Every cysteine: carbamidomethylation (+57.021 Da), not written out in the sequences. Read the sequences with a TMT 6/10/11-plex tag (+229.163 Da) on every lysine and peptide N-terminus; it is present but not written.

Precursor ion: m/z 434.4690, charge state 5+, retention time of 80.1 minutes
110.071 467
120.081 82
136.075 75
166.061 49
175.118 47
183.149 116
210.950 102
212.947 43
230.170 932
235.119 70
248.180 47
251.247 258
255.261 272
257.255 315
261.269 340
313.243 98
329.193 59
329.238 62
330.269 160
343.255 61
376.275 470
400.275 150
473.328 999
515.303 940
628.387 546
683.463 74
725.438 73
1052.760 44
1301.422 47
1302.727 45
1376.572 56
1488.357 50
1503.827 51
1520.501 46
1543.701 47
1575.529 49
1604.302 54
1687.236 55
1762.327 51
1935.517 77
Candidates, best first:
1. VADLPHEHKPLPK 0.99
Formula: C92[13C]12H169N22[15N]3O24
Calculated mass: 2167.3086 Da
Explained intensity: 63%
Backbone bonds with an ion: 8 of 12
Taxon: Mytilus galloprovincialis
Neutral mass: 2167.309 Da
Stretches of unproven order: H6-K9, P10-L11
Explained peaks:
473.328 → y2
515.303 → b3
230.170 → whole tag
628.387 → b4
376.275 → y1
110.071 → immonium H
400.275 → b2
683.463 → y4
725.438 → b5
235.119 → internal PH
329.238 → b1

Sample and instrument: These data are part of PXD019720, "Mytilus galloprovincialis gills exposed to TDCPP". Species: Mytilus galloprovincialis. The sample: run type: fraction series; material: gills; mixed conditions: control, solvent control (acetone) and TDCPP 10 µg/L at 7 and 28 days; extract: high pH reversed-phase peptide fraction; fraction: fraction 6. Protein cleavage by trypsin. Acquisition instrument: LTQ Orbitrap Elite.